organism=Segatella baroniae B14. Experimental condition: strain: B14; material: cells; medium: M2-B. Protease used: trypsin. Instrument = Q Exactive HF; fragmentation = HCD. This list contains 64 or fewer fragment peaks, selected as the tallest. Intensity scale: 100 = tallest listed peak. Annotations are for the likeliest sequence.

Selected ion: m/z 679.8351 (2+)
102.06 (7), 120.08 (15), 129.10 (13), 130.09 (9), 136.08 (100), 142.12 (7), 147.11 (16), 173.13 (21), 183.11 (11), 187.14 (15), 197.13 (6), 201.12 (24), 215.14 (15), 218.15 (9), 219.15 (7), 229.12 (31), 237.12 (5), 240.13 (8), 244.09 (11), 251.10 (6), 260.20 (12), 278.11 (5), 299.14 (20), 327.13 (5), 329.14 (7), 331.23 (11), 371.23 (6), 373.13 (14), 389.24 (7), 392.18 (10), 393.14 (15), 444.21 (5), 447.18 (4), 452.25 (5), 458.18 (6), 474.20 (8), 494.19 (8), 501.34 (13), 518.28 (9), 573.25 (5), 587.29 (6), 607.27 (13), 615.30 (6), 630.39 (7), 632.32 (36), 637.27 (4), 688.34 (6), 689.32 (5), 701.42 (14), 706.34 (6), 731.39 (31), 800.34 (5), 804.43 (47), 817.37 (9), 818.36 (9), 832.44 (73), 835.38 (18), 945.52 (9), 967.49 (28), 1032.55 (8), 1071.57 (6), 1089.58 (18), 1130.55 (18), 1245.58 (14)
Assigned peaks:
* 147.11 = y1
* 218.15 = y2
* 331.23 = y3
* 501.34 = y5
* 630.39 = y6
* 701.42 = y7
* 804.43 = y8
* 967.49 = y9
* 1130.55 = y10
* 1245.58 = y11
* 229.12 = b2
* 392.18 = b3
* 129.10 = y1-H2O
* 130.09 = y1-NH3
* 201.12 = a2
* 102.06 = imm E
* 136.08 = imm Y
Best candidate: IDYYCAEGLLAK - high, 99%
PTMs: none | Precursor mass error: -2.3 ppm | Species: Segatella baroniae | Measured neutral mass: 1357.656 Da